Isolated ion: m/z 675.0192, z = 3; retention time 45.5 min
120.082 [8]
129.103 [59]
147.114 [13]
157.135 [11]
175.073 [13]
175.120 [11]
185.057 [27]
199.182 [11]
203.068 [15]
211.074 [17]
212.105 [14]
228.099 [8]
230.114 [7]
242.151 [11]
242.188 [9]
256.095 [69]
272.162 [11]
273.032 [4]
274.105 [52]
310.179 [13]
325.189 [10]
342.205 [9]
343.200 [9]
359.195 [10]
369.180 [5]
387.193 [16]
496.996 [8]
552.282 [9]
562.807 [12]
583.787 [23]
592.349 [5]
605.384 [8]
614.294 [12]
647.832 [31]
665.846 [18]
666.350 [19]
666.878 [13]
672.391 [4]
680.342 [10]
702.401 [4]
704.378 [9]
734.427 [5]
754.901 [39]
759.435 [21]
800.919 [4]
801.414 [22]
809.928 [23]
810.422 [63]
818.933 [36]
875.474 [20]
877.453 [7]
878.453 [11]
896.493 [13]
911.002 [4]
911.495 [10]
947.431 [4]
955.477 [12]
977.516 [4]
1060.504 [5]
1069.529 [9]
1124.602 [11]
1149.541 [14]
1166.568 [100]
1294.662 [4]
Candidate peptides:
1. N(+0.98)SALQTLKPNFQQNQYK (very high)
Calculated mass: 2022.0171 Da; Mass error: +9.2 ppm; Bond coverage: 12 of 16; Species: Homo sapiens; Measured neutral mass: 2022.036 Da; Residues the ladder does not order: N1-S2, P9-N10, F11-Q12, N14-Q15
Fragment annotation:
mz,ion
120.082,imm. F
129.103,y1-H2O
147.114,y1
175.073,a2
185.057,b2-H2O
203.068,b2
212.105,internal PN
230.114,internal QT
242.151,internal LQ
242.188,internal LK
256.095,b3-H2O
272.162,internal SAL
274.105,b3
310.179,y2
325.189,internal LQT-H2O
343.200,internal LQT
359.195,a4
369.180,b4-H2O
387.193,b4
552.282,y4
583.787,y9^2
647.832,y10^2
680.342,y5
704.378,y11^2
754.901,y12^2
809.928,y13-H2O^2
810.422,y13-NH3^2
818.933,y13^2
875.474,y14^2
911.002,y15^2
955.477,y7
1149.541,y9-NH3
1166.568,y9
1294.662,y10

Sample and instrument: Organism(s): Homo sapiens. The protease here was trypsin. The spectra were recorded with HCD fragmentation.